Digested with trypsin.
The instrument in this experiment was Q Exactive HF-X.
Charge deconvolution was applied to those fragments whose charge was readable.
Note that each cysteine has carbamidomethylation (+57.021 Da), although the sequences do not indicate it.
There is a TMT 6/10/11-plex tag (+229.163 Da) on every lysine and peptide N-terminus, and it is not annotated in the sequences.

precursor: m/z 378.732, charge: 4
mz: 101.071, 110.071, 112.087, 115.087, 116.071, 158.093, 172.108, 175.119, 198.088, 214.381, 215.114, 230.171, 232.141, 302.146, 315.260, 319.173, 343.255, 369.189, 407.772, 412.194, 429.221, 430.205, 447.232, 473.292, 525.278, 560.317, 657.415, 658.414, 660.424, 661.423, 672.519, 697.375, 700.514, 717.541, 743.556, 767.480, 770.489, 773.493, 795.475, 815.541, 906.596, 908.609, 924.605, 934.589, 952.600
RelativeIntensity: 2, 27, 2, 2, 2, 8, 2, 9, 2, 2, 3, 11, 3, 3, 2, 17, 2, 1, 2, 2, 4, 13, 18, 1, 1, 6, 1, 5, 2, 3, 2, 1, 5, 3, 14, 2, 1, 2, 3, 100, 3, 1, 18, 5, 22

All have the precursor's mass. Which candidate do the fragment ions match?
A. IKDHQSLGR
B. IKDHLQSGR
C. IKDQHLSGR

B, that is, IKDHLQSGR. Count the b and y ions that match: 8 for A, 10 for B and 7 for C.

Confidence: 0.99
Fragment assignments: 175.12 [y1 +R]; 232.14 [y2 +G]; 319.17 [y3 +S]; 447.23 [y4 +Q]; 560.32 [y5 +L]; 697.38 [y6 +H]; 343.26 [b1 +I]; 700.51 [b2 +K]; 815.54 [b3 +D]; 952.60 [b4 +H]; 158.09 [y1-17]; 215.11 [y2-17]; 302.15 [y3-17]; 429.22 [y4-18]; 430.21 [y4-17]; 934.59 [b4-18]; 315.26 [a1]; 672.52 [a2]; 924.61 [a4]; 473.29 [KD internal]; 101.07 [immonium Q]; 110.07 [immonium H]; 112.09 [immonium R-17]; 230.17 [intact tag]